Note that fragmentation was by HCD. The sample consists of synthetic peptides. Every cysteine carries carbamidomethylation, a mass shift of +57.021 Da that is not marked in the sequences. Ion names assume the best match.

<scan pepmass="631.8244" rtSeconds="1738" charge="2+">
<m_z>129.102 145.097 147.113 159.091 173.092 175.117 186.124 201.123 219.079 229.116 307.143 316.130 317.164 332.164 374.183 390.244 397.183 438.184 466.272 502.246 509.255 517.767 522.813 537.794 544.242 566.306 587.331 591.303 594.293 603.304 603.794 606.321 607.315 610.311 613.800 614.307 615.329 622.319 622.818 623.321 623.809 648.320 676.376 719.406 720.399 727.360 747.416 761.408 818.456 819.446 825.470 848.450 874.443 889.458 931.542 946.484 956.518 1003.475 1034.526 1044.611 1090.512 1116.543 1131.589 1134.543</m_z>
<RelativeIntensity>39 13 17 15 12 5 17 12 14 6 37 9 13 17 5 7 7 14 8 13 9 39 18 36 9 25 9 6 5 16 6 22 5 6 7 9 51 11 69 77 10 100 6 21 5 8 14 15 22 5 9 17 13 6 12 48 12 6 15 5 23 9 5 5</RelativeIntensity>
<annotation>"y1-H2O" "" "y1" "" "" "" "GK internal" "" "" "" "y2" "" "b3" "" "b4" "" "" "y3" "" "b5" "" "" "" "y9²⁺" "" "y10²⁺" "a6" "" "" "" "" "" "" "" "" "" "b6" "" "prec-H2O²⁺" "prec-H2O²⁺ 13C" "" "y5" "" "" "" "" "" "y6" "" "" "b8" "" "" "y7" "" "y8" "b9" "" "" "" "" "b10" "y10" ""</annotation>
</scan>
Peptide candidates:
1. MGKGQIPLMCK	0.99
Modifications: only the fixed ones
Formula: C53H95N15O14S3
Theoretical neutral mass: 1261.6345 Da
Bond coverage: 9 of 10
Order not shown by the fragments: P7-L8
Further peaks fit a co-eluting peptide: SMLLAAKQICK/2 at m/z 631.85, with b2 219.079, b3 332.164, y6 747.416, y7 818.456, y8 931.542